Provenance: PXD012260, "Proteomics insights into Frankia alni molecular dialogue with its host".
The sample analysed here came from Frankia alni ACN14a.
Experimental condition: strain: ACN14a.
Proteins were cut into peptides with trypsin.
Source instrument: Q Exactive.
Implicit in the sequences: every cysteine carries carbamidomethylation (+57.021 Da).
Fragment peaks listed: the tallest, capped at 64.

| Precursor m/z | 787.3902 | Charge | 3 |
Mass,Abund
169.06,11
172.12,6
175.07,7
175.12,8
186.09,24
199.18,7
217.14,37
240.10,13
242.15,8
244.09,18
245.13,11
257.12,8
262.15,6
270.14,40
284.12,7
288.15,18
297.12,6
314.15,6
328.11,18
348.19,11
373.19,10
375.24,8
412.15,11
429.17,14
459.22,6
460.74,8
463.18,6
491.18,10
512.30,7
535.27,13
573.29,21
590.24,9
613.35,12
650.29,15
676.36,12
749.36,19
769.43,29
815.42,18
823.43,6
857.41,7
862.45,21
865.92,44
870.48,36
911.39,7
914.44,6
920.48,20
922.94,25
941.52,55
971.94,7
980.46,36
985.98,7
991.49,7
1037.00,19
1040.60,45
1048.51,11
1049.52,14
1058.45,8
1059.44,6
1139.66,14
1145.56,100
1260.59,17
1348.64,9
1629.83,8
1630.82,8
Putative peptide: MLQQETPDDYVVATGVTHSIR (high)
Modifications: none | Formula: C101H162N28O35S | Precursor error: +0.4 ppm | Share of listed intensity explained: 34% | Backbone bonds with an ion: 13 of 20 | Precursor neutral mass: 2359.149 Da | Order not fixed by the main ion series: M1-L2, Q4-T6, P7-D9, G15-V16, S19-I20
What each peak is: 941.52 y9, 1040.60 y10, 217.14 a2, 870.48 y8, 769.43 y7, 328.11 int(PDD), 815.42 y15++, 1139.66 y11, 1049.52 y19-H2O++, 613.35 y5, 245.13 b2, 491.18 int(PDDY), 373.19 b3, 375.24 y3, 1058.45 b9, 1629.83 y15, 175.12 y1, 985.98 y18-NH3++, 512.30 y4
Probable second peptide in the scan: SSLLDNPERPSDEPFSLQNSK, charge 3, m/z 787.38; its peaks: 175.07 b2, 288.15 b3, 348.19 y3, 676.36 y6, 823.43 y7, 920.48 y8, 1348.64 y12